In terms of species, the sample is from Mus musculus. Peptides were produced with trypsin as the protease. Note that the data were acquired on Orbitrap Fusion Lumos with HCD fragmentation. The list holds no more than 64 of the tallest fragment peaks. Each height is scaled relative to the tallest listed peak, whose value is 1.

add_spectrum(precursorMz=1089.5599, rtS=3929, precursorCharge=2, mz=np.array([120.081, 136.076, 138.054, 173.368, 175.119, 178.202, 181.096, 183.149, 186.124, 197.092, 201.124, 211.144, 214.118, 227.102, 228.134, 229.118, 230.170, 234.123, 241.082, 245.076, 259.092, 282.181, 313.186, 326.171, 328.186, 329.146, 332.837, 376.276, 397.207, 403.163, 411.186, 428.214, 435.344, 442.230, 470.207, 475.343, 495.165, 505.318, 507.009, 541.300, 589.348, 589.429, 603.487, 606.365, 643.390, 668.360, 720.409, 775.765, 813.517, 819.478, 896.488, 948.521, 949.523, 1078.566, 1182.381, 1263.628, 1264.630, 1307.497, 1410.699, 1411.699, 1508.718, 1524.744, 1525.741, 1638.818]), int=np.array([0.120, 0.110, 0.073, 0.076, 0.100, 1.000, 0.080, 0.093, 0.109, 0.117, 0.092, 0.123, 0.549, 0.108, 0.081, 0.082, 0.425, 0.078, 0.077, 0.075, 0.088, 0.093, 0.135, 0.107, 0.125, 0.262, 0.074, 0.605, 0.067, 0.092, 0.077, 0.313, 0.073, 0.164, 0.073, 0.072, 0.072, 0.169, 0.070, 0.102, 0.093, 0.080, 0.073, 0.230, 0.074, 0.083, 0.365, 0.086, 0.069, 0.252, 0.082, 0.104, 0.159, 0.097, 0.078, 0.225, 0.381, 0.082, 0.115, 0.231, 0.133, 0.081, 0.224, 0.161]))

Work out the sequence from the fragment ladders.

With a charge of 2+, the precursor at m/z 1089.5599 amounts to 2177.105 Da as a neutral molecule.

y series, read from the C-terminus, beginning at water plus a proton (19.018):
y1 376.276: +357.258 = K(+229.16)
y2 505.318: +129.042 = E
y3 606.365: +101.047 = T
y4 720.409: +114.044 = N
y5 819.478: +99.069 = V
y6 948.521: +129.043 = E
y(n) 1263.628: +315.107 = a gap (could be E + W, in either order)
y(n) 1410.699: +147.071 = F
y(n) 1524.744: +114.045 = N
Last y -> MH+ (whole peptide): 653.37 = an unresolved gap

b ions, from the N-terminus, starting at a proton (1.007):
b2 214.118: +213.111 = a gap (could be G + R, or N + V, in either order)
b3 313.186: +99.068 = V
b4 428.214: +115.028 = D
b5 541.300: +113.086 = L/I

b 541.300 plus y 1524.744 differs from the neutral mass plus two protons by 113.08 = L/I

Sequence with mass gaps: [213.111]VDLLNF[315.107]EVNTEK(+229.16). Mass does not tell L from I, so L stands for either.

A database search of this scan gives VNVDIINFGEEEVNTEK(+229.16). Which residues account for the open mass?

VN weighs 213.111, for the gap of 213.111.
GEE weighs 315.107, for the gap of 315.107.
Whole peptide: calculated 2177.105 Da, measured 2177.105.

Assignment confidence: confident, 99%
Peak assignments:
120.081 Imm-F
186.124 a2
197.092 b2-NH3
214.118 b2
230.170 tag ion
313.186 b3
328.186 VDI internal
329.146 NVD internal
376.276 y1
411.186 b4-NH3
428.214 b4
442.230 NVDI internal
505.318 y2
541.300 b5
606.365 y3
720.409 y4
819.478 y5
948.521 y6
1263.628 y9
1410.699 y10
1524.744 y11